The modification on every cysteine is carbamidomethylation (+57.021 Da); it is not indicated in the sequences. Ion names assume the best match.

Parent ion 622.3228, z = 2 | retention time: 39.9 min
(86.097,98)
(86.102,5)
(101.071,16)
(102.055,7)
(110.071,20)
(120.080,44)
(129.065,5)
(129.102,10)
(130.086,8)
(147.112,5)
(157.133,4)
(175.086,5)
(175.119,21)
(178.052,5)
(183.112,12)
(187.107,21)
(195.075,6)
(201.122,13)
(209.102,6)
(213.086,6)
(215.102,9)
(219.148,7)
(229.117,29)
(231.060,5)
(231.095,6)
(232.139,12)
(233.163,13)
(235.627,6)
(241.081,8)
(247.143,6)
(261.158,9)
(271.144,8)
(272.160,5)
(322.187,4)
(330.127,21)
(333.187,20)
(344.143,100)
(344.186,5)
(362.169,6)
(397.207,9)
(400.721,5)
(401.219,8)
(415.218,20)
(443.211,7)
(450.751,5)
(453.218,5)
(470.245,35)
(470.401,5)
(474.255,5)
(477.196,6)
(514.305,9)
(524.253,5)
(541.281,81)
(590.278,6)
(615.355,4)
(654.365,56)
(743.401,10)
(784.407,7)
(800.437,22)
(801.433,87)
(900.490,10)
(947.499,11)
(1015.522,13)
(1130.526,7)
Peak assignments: 175.119 (y1 +R); 232.139 (y2 +G); 333.187 (y3 +T); 470.245 (y4 +H); 541.281 (y5 +A); 271.144 (y5^2+); 654.365 (y6 +I); 801.433 (y7 +F); 401.219 (y7^2+); 450.751 (y8^2+ +V); 1015.522 (y9 +D); 229.117 (b2 +LD); 344.143 (b3 +D); 443.211 (b4 +V); 590.278 (b5 +F); 453.218 (y4-17); 524.253 (y5-17); 784.407 (y7-17); 201.122 (a2); 415.218 (a4); 187.107 (internal DV-28); 209.102 (internal AH); 215.102 (internal DV); 219.148 (internal VF-28); 231.060 (internal DD); 233.163 (internal FI-28); 247.143 (internal VF); 261.158 (internal FI); 322.187 (internal IAH); 330.127 (internal DDV); 362.169 (internal DVF); 477.196 (internal DDVF); 86.097 (immonium L/I); 110.071 (immonium H); 120.080 (immonium F)
Proposed peptide: LDDVFIAHTGR
Reliability: 0.99
Chemical formula: C55H86N16O17
Theoretical neutral mass: 1242.6357 Da
Precursor error: -3.7 ppm
Explained intensity: 79%
Bond coverage: 9 of 10
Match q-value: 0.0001
Protein: Daunorubicin/doxorubicin resistance ATP-binding protein DrrA (drrA, A0A0K2G7I3)
Protein positions: 301-311
Organism: Nitrospira moscoviensis
Measured neutral mass: 1242.631 Da
Probably co-isolated: EEQGDASGFFGGATPNKR/3 at m/z 623.29, with 514.305 (y4); 615.355 (y5); 800.437 (y8); 947.499 (y9)

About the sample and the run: Source species: Nitrospira moscoviensis. Sample conditions: run type: fraction series; strain: M-1; genome: NZ_CP011801.1; material: cells; medium: NOB mineral salts medium with nitrite; setting: membrane bioreactor, steady state; extract: soluble protein fraction, high pH reversed-phase fractionated; fraction: high pH fraction 4. The peptides result from digestion with trypsin. Spectrometer: Q Exactive.